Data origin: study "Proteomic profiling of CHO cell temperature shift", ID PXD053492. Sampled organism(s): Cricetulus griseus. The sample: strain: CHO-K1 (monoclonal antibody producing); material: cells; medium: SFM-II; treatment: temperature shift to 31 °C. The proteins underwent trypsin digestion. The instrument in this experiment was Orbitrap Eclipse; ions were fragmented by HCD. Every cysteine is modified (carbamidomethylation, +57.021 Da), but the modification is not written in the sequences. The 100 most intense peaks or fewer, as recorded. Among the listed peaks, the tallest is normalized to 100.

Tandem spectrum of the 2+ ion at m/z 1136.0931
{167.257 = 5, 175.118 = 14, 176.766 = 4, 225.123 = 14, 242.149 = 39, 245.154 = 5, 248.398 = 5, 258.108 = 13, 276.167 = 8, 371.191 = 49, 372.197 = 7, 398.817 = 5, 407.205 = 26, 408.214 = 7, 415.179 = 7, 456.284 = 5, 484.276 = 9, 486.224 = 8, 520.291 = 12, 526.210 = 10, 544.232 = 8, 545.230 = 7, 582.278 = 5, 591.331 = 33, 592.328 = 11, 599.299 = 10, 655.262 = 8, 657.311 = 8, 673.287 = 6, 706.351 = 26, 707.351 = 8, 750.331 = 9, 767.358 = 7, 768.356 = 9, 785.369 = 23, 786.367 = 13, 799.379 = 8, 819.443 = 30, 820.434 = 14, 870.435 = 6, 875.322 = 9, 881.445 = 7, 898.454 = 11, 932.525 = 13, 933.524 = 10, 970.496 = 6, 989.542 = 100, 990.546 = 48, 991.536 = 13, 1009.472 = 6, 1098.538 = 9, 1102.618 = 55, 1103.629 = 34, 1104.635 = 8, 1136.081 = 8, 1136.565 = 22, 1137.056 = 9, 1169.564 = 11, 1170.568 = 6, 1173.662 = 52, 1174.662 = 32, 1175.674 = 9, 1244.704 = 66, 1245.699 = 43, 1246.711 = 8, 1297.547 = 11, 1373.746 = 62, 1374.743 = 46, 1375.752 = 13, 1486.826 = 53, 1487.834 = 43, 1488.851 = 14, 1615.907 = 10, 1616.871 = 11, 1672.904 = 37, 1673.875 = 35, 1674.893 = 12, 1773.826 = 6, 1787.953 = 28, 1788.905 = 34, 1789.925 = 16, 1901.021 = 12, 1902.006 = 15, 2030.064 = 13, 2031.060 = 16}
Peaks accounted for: 175.118 [y_1], 276.167 [y_2], 407.205 [y_3], 520.291 [y_4], 591.331 [y_5], 706.351 [y_6], 819.443 [y_7], 932.525 [y_8], 989.542 [y_9], 1102.618 [y_10], 1173.662 [y_11], 1244.704 [y_12], 1373.746 [y_13], 1486.826 [y_14], 1672.904 [y_16], 1787.953 [y_17], 1901.021 [y_18], 2030.064 [y_19], 242.149 [b_2], 371.191 [b_3], 484.276 [b_4], 599.299 [b_5], 785.369 [b_7], 898.454 [b_8], 1098.538 [b_10], 1169.564 [b_11], 225.123 [b_2-NH3], 582.278 [b_5-NH3], 767.358 [b_7-H2O], 768.356 [b_7-NH3], 1009.472 [b_9-H2O], 456.284 [a_4], 258.108 [internal QE], 415.179 [internal ELDG], 372.197 [b_3 iso1], 707.351 [y_6 iso1], 786.367 [b_7 iso1], 933.524 [y_8 iso1], 990.546 [y_9 iso1], 1103.629 [y_10 iso1], 1104.635 [y_10 iso2], 1170.568 [b_11 iso1], 1174.662 [y_11 iso1], 1175.674 [y_11 iso2], 1245.699 [y_12 iso1], 1246.711 [y_12 iso2], 1374.743 [y_13 iso1], 1375.752 [y_13 iso2], 1487.834 [y_14 iso1], 2031.060 [y_19 iso1]
Top candidate: LQELDGELEAALGLLDAIMTR
Certainty: 99%
PTMs: none; Elemental formula: C98H167N25O34S; Error: -4.9 ppm; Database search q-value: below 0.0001